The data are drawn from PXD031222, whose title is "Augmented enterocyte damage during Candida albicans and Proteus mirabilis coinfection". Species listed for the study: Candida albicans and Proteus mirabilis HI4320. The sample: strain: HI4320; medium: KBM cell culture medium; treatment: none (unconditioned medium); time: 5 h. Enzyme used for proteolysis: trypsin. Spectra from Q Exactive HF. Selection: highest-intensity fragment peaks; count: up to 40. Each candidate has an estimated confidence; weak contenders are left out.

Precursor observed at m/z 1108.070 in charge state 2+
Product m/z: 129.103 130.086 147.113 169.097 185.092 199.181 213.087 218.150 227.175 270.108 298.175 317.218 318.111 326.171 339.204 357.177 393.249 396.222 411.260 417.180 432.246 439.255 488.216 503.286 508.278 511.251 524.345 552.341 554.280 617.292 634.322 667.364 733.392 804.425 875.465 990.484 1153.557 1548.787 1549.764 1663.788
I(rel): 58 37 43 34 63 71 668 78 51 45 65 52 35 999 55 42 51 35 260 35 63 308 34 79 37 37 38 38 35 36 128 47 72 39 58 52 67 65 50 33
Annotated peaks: 129.103 is y1-H2O | 130.086 is y1-NH3 | 147.113 is y1 | 185.092 is a2 | 199.181 is int. LI-CO | 213.087 is b2 | 218.150 is y2 | 227.175 is int. LI | 270.108 is int. DGP | 298.175 is a3 | 317.218 is y3 | 318.111 is int. MAD | 326.171 is b3 | 339.204 is int. PLQ | 357.177 is int. DAAV | 396.222 is int. GPLQ | 411.260 is a4 | 417.180 is int. VMAD | 432.246 is y4 | 439.255 is b4 | 503.286 is y5 | 524.345 is a5 | 552.341 is b5 | 617.292 is y6-NH3 | 634.322 is y6 | 667.364 is b6 | 733.392 is y7 | 804.425 is y8 | 875.465 is y9 | 990.484 is y10 | 1153.557 is y11 | 1548.787 is y15 | 1663.788 is y16
Likeliest peptide: PDLIIDGPLQYDAAVMADVAK
Confidence: 99%
Mods: none | Chemical formula: C99H159N23O32S | Calculated monoisotopic mass: 2214.1242 Da | Cleavages seen: 16 of 20 | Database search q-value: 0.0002 | From protein: Phosphate acetyltransferase (pta, B4EZE0) | Location: 615-635 | Taxon: Proteus mirabilis | Observed mass: 2214.125 Da | Order not shown by the fragments: P1-D2, G7-Q10